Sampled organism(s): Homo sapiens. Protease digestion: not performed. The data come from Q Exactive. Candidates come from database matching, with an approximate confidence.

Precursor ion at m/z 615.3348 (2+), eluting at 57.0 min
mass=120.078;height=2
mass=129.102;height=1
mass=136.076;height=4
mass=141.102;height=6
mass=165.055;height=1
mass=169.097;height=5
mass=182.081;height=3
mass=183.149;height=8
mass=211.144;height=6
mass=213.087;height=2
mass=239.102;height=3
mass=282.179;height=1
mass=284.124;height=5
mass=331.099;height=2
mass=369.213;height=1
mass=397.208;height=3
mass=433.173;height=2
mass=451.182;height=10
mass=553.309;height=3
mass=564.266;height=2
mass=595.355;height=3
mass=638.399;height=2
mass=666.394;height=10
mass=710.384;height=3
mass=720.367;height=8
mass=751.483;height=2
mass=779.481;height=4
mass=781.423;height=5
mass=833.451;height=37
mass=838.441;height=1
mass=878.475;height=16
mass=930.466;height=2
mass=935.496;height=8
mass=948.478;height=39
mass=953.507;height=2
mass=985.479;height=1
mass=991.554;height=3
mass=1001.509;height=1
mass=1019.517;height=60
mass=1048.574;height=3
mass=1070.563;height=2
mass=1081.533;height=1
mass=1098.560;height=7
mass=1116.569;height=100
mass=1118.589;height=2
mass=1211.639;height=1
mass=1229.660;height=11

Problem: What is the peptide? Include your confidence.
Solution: LPADIRIPDGY
Confidence: very strong, 99%

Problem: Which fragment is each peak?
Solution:
182.08	y1
239.10	y2
451.18	y4
564.27	y5
720.37	y6
833.45	y7
948.48	y8
1019.52	y9
1116.57	y10
211.14	b2
282.18	b3
397.21	b4
666.39	b6
779.48	b7
991.55	b9
1048.57	b10
433.17	y4-H2O
930.47	y8-H2O
1001.51	y9-H2O
1098.56	y10-H2O
183.15	a2
369.21	a4
638.40	a6
751.48	a7
141.10	int PA-CO
169.10	int PA
213.09	int PD
284.12	int PAD
553.31	int PADIR
136.08	Y immonium

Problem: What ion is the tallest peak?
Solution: m/z 1116.569 is y10: the last 10 residues (PADIRIPDGY), charge 1+.

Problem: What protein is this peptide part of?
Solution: Cyclin-dependent kinase 17 (CDK17, Q00537), residues 147 to 157.

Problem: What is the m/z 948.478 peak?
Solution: You are looking at y8 at m/z 948.478, which corresponds to the last 8 residues (DIRIPDGY), charge 1+.

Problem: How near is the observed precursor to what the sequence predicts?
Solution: From the calculated m/z, 615.3299, an error of +8.0 ppm follows.